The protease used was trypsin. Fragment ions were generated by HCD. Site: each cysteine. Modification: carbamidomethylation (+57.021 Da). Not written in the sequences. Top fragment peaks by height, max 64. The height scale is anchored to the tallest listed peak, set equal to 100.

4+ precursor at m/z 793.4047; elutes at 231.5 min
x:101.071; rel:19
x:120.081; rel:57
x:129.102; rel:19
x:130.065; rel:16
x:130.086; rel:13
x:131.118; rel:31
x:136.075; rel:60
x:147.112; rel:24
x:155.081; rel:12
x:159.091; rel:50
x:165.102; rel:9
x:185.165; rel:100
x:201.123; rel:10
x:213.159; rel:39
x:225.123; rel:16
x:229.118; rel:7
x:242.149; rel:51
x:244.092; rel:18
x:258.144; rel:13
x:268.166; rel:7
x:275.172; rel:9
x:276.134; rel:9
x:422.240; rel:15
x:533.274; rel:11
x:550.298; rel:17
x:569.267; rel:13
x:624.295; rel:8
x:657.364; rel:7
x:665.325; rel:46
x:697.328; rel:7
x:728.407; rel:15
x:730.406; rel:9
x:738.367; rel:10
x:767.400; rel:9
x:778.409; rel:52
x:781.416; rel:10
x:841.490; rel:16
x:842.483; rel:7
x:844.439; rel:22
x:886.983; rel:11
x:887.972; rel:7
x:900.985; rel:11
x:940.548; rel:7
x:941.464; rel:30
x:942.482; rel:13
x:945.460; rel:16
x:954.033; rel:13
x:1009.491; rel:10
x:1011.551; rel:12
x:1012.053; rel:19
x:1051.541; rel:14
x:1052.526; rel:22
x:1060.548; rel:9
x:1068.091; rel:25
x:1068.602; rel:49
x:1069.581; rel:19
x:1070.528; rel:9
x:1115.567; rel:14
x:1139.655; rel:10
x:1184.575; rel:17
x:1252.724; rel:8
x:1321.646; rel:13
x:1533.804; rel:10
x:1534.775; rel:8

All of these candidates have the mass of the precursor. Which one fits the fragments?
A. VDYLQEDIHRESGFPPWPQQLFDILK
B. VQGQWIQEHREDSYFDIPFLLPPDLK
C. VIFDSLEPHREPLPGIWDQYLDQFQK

Chosen: C (VIFDSLEPHREPLPGIWDQYLDQFQK).

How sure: 99%
Explained peaks: 101.07 imm(Q), 120.08 imm(F), 129.10 y1-H2O, 130.09 y1-NH3, 136.08 imm(Y), 147.11 y1, 155.08 int PG, 159.09 imm(W), 185.17 a2, 201.12 int SL, 213.16 b2, 229.12 int LD, 244.09 int DQ, 258.14 y2-NH3, 268.17 int LPG, 275.17 y2, 276.13 int QF, 422.24 y3, 533.27 y4-NH3, 550.30 y4, 569.27 int PGIWD, 657.36 b6-H2O, 665.33 y5, 697.33 int PGIWDQ, 767.40 b13(2+), 778.41 y6, 844.44 b15(2+), 900.99 b16(2+), 941.46 y7, 1051.54 b18(2+), 1115.57 b19(2+), 1533.80 b13